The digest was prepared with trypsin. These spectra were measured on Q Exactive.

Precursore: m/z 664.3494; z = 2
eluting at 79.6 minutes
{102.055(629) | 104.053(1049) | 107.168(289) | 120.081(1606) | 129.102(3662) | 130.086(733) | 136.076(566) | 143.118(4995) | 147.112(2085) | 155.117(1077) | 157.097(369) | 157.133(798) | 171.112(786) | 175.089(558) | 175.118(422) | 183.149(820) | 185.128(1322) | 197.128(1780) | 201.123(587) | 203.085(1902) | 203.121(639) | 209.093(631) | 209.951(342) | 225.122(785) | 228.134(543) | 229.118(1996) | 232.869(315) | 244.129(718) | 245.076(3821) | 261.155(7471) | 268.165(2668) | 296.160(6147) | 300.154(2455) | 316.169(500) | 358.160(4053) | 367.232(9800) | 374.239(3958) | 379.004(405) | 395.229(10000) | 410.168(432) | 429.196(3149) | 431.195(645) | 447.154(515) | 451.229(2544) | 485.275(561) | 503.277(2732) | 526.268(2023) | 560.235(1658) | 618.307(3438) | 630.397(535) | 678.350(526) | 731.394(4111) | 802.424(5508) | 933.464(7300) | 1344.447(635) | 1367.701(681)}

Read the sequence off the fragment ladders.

Precursor m/z 664.3494 at 2+ works out to 1326.684 Da neutral mass.

With water plus a proton (19.018) as the starting point, the y ladder from the C-terminus reads:
y1 147.112: +128.094 = K
y2 261.155: +114.043 = N
y3 374.239: +113.084 = L/I
y4 503.277: +129.038 = E
y5 618.307: +115.030 = D
y6 731.394: +113.087 = L/I
y7 802.424: +71.030 = A
y8 933.464: +131.040 = M
The gap from the last y ion to the whole peptide (MH+) is 394.23, which corresponds to residues left unassigned

b ladder (N-terminus first), start = proton (1.007):
b 225.122: +224.115 = residues left unassigned
b 296.160: +71.038 = A
b 395.229: +99.069 = V
b 526.268: +131.039 = M

So far the sequence reads <224.115>AVMALDELNK, with masses in place of the unread parts. L stands for leucine or isoleucine, which have the same mass.

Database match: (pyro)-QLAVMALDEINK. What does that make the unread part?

224.115: (pyro)-QL, 224.116 by calculation
The whole peptide comes to 1326.685 Da, against 1326.684 measured.

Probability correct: 99%
Ions assigned: 147.11 y1 +K, 261.16 y2 +N, 374.24 y3 +I, 503.28 y4 +E, 618.31 y5 +D, 731.39 y6 +L, 802.42 y7 +A, 933.46 y8 +M, 225.12 b2 +(pyro)-QL, 296.16 b3 +A, 395.23 b4 +V, 526.27 b5 +M, 129.10 y1-H2O, 130.09 y1-NH3, 244.13 y2-NH3, 485.28 y4-H2O, 197.13 a2, 268.17 a3, 367.23 a4, 143.12 AV-CO internal, 157.13 LA-CO internal, 171.11 AV internal, 175.09 MA-CO internal, 185.13 LA internal, 201.12 LD-CO internal, 203.09 MA internal, 228.13 IN internal, 229.12 LD internal, 245.08 DE internal, 300.15 ALD internal, 316.17 MAL internal, 358.16 LDE internal, 429.20 ALDE internal, 431.20 MALD internal, 102.06 imm(E), 104.05 imm(M)